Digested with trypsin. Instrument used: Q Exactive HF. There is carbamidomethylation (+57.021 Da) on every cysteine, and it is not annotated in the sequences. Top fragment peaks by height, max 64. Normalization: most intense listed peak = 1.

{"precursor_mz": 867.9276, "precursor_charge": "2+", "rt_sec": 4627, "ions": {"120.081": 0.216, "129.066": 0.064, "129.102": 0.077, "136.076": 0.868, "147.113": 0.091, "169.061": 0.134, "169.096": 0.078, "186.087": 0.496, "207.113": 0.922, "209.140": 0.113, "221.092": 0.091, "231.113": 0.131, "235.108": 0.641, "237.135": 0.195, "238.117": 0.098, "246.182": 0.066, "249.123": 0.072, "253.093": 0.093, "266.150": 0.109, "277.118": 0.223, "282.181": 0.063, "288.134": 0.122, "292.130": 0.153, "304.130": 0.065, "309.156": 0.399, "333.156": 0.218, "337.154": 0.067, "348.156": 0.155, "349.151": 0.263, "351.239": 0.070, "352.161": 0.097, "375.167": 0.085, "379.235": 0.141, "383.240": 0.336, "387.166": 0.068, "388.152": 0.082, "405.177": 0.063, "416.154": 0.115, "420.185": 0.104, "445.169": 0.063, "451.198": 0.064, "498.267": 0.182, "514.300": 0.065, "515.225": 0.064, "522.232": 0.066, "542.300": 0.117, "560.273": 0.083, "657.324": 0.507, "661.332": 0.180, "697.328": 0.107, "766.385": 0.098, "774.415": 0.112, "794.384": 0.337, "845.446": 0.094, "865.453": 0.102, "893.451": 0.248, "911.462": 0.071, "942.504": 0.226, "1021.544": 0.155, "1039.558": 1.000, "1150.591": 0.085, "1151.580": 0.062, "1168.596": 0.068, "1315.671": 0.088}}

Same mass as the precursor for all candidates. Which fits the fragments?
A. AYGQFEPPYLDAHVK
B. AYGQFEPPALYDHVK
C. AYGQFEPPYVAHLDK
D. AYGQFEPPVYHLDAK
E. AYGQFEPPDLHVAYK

The peptide is AYGQFEPPALYDHVK (B). A count of matched b and y ions gives 11 for A, 14 for B, 9 for C, 9 for D and 9 for E.

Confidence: 0.99
Peak assignments: 120.081: immonium F, 129.102: y1-H2O+, 136.076: immonium Y, 147.113: y1+, 169.096: int(PA), 186.087: int(GQ), 207.113: a2+, 209.140: int(HV-CO), 221.092: int(YG), 235.108: b2+, 237.135: int(HV), 246.182: y2+, 249.123: int(FE-CO), 253.093: int(DH), 266.150: int(PPA), 277.118: int(FE), 282.181: int(PAL), 292.130: b3+, 333.156: int(GQF), 349.151: int(YGQ), 352.161: int(DHV), 379.235: int(PPAL), 383.240: y3+, 387.166: int(QFE-H2O), 405.177: int(QFE), 416.154: int(YDH), 420.185: b4+, 498.267: y4+, 515.225: int(YDHV), 542.300: int(PPALY), 560.273: int(PALYD), 657.324: int(PPALYD), 661.332: y5+, 697.328: int(PALYDH), 774.415: y6+, 845.446: y7+, 942.504: y8+, 1021.544: y9-H2O+, 1039.558: y9+, 1150.591: y10-H2O+, 1151.580: y10-NH3+, 1168.596: y10+, 1315.671: y11+